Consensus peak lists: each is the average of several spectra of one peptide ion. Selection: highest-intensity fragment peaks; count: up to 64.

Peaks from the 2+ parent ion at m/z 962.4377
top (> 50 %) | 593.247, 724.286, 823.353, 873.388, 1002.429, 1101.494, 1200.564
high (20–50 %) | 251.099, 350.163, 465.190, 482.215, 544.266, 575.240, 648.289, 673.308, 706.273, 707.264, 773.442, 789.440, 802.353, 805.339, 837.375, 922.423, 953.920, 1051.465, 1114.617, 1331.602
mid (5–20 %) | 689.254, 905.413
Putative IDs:
  SYVDQMVVEAEEYFSK	very high, 99%
Modified residues: none; Calculated mass: 1922.8608 Da; Intensity explained: 87%; Stretches of unproven order: S1-Y2, Y13-K16
Assignments:
1002.429  y8+
724.286  b6+
1101.494  y9+
823.353  b7+
873.388  y7+
1200.564  y10+
593.247  b5+
802.353  y6+
251.099  b2+
673.308  y5+
922.423  b8+
706.273  b6-H2O+
544.266  y4+
805.339  b7-H2O+
350.163  b3+
953.920  p-NH3++
575.240  b5-H2O+
1051.465  b9+
465.190  b4+
1331.602  y11+
707.264  b6-NH3+
837.375  y14++

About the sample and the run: Organism: Zea mays. Fragmentation used: CID.